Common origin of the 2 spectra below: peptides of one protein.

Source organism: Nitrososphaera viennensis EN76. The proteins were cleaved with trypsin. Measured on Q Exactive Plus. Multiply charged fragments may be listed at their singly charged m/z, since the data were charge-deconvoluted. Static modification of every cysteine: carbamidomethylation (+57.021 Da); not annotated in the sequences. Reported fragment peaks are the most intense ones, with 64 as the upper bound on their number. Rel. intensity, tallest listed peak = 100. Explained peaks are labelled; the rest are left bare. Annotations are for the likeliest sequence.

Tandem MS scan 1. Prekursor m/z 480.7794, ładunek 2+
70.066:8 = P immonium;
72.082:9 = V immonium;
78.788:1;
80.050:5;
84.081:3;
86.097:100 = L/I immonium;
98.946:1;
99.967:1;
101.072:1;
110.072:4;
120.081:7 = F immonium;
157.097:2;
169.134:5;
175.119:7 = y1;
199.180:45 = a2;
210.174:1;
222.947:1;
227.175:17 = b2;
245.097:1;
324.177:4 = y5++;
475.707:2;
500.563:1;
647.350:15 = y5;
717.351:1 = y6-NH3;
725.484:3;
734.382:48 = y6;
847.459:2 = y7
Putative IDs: {"IISPEFVR": "95%"}

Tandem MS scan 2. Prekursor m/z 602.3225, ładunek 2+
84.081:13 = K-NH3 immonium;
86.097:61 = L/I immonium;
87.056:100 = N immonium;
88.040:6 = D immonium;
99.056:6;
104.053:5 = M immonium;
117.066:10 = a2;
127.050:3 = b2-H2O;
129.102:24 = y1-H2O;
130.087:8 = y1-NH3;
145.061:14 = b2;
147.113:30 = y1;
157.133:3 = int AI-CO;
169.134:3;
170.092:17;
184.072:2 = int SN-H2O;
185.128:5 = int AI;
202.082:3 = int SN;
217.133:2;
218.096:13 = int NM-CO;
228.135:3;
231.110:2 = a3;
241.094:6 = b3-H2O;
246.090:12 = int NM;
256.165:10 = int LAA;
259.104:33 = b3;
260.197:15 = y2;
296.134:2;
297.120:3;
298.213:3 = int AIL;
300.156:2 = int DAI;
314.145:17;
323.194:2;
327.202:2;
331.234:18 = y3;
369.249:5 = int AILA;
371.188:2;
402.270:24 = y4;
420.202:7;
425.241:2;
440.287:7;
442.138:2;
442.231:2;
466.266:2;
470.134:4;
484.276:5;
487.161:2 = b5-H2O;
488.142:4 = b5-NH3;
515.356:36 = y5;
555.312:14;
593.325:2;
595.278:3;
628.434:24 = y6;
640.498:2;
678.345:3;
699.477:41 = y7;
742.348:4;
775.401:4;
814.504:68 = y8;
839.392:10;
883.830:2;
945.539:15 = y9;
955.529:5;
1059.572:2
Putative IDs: {"GSNMDAILAAIK": "99%"}

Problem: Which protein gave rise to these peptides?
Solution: phosphoribosylglycinamide formyltransferase 1 (purN, A0A060HRC6).

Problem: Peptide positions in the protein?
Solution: GSNMDAILAAIK (12-23), IISPEFVR (97-104).

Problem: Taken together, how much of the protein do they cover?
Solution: Together they cover 20 out of 205 residues (10%).